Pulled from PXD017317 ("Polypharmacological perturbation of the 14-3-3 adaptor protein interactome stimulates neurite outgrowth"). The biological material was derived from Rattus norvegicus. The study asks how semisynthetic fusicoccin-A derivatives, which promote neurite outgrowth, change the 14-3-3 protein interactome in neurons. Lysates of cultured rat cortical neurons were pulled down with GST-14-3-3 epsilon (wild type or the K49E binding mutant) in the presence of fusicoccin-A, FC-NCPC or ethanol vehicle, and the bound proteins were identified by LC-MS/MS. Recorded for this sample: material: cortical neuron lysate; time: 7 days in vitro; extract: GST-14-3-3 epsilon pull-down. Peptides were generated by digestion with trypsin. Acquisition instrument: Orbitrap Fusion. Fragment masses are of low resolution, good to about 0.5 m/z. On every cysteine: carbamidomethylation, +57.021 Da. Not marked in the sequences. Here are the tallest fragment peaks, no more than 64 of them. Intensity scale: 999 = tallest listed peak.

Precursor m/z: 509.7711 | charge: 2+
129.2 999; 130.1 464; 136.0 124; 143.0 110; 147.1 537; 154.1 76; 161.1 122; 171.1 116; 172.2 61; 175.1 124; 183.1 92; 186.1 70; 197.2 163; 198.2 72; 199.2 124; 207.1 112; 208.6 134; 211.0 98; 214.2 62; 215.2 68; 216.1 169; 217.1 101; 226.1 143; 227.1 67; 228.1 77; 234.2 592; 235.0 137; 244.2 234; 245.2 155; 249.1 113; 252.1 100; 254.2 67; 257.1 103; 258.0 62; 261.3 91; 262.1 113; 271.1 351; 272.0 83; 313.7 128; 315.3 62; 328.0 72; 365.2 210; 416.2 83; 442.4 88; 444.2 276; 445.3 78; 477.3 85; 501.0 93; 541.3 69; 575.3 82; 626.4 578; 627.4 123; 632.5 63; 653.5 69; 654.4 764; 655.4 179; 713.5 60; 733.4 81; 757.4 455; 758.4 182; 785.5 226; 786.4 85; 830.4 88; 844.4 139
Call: GRETPLMSK
Probability: 0.99
PTMs: none
Chemical formula: C42H75N13O14S
Monoisotopic mass: 1017.5277 Da
Bond coverage: 6 of 8
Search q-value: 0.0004
Neutral mass: 1017.528 Da
Annotation: 129.2 is y1-H2O | 147.1 is y1 | 186.1 is a2 | 197.2 is b2-NH3 | 214.2 is b2 | 216.1 is y2-H2O | 234.2 is y2 | 271.1 is b5²⁺ | 315.3 is a3 | 365.2 is y3 | 416.2 is a4 | 444.2 is b4 | 445.3 is b4+i | 501.0 is parent-H2O²⁺ | 541.3 is b5 | 575.3 is y5 | 654.4 is b6 | 655.4 is b6+i | 785.5 is b7 | 786.4 is b7+i | 844.4 is a8